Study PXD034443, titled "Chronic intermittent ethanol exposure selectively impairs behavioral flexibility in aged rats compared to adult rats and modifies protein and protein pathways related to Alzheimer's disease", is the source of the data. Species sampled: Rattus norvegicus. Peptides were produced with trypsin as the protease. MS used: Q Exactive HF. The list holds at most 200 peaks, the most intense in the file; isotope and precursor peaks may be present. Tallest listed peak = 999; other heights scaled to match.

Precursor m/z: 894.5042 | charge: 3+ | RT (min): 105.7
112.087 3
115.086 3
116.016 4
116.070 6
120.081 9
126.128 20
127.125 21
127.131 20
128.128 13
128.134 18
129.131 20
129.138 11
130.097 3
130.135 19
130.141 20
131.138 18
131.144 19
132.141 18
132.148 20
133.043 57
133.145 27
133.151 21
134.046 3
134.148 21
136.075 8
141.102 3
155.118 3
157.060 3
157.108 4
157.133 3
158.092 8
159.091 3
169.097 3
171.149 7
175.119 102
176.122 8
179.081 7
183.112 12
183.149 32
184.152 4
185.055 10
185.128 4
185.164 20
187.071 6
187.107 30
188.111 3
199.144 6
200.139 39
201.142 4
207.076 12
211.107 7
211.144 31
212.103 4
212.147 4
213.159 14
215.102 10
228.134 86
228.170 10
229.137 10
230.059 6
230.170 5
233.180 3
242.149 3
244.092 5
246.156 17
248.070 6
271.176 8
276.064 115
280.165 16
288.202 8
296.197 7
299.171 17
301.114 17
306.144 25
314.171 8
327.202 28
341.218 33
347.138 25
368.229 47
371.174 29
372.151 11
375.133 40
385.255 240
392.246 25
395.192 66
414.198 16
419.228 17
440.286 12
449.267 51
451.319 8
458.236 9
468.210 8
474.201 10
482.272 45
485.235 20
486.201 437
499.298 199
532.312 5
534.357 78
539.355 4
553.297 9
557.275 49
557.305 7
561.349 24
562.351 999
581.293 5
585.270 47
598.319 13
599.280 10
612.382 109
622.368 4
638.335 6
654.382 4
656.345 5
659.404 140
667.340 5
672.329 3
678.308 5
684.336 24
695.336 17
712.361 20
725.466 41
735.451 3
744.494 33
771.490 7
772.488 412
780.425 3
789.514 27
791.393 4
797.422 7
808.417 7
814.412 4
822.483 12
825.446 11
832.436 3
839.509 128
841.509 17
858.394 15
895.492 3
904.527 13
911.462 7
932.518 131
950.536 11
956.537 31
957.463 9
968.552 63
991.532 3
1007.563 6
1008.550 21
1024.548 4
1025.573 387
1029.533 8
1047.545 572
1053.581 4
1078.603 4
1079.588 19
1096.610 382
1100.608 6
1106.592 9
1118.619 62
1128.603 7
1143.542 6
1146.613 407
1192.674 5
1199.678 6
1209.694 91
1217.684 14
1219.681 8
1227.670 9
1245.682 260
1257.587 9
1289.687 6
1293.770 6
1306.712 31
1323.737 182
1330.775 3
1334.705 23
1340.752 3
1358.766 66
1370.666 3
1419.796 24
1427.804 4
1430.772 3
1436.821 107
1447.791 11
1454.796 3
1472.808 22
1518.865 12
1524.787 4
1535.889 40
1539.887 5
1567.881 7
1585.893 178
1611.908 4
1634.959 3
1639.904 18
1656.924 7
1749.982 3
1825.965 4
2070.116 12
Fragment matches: immonium R-NH3 (112.09), reporter (126.13), reporter (127.13), reporter (127.13), reporter (128.13), reporter (128.13), reporter (129.13), reporter (129.14), reporter (130.14), reporter (130.14), reporter (131.14), reporter (131.14), reporter (132.14), reporter (132.15), immonium C(cam) (133.04), reporter (133.15), reporter (133.15), immonium C(cam) 13C (134.05), reporter (134.15), y1-H2O (157.11), int. LA-CO (157.13), y1-NH3 (158.09), int. VV-CO (171.15), y1 (175.12), y1 13C (176.12), int. LP-CO (183.15), int. LP-CO 13C (184.15), int. LA (185.13), int. VI-CO (185.16), int. GE (187.07), int. DV-CO (187.11), int. DV-CO 13C (188.11), int. VV (199.14), int. IN-CO (200.14), int. IN-CO 13C (201.14), int. LP (211.14), int. NP (212.10), int. LP 13C (212.15), int. VI (213.16), int. DV (215.10), int. IN (228.13), int. IN 13C (229.14), int. LAG (242.15), int. EN (244.09), int. C[+57.0215]D-CO (248.07), y2-NH3 (271.18), int. C[+57.0215]D (276.06), y2 (288.20), int. NLA (299.17), int. GEN (301.11), int. DVV (314.17), int. VIN (327.20), int. INL (341.22), y3-NH3 (368.23), int. PLC[+57.0215] (371.17), int. AGEN (372.15), int. C[+57.0215]DV (375.13), y3 (385.26), b1 (392.25), int. GENI (414.20), int. VINL (440.29), b2 (449.27), int. C[+57.0215]DVV (474.20), y4-NH3 (482.27), int. PLC[+57.0215]D (486.20), y4 (499.30), a3 (534.36), b3 (562.35), int. PLC[+57.0215]DV (585.27), y5 (612.38), b4 (659.40), int. PLC[+57.0215]DVV (684.34), y6 (725.47), a5 (744.49), b5 (772.49), y7-NH3 (822.48), y7 (839.51), a6 (904.53), b6 (932.52), y8-H2O (950.54), y8 (968.55), y9-H2O (1007.56), y9-NH3 (1008.55), y9 (1025.57), b7-H2O (1029.53), b7 (1047.55), y10-H2O (1078.60), y10-NH3 (1079.59), y10 (1096.61), a8 (1118.62), b8-H2O (1128.60), b8 (1146.61), y11-NH3 (1192.67), y11 (1209.69), a9 (1217.68), b9-H2O (1227.67), b9 (1245.68), y12-NH3 (1306.71), y12 (1323.74), a10 (1330.78), b10-H2O (1340.75), b10 (1358.77), y13-NH3 (1419.80), y13 (1436.82), b11-H2O (1454.80), b11 (1472.81), y14-NH3 (1518.87), y14 (1535.89), b12-H2O (1567.88), b12 (1585.89), y15 (1634.96), b13-NH3 (1639.90), b13 (1656.92), y16 (1749.98), b15-NH3 (1825.97), b17 (2070.12)
Best candidate: [+304.2071]-SGLPLC[+57.0215]DVVINLAGENILNPLR
Est. probability: 99%
Competing matches: none in contention
Mods: a TMTpro tag on the N-terminus and carbamidomethylation on C6
Elemental formula: C112[13C]7H202N30[15N]2O35S
Error: +0.0 ppm
Share of listed intensity explained: 90%
Bond coverage: 21 of 21
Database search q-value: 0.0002
Measured neutral mass: 2680.491 Da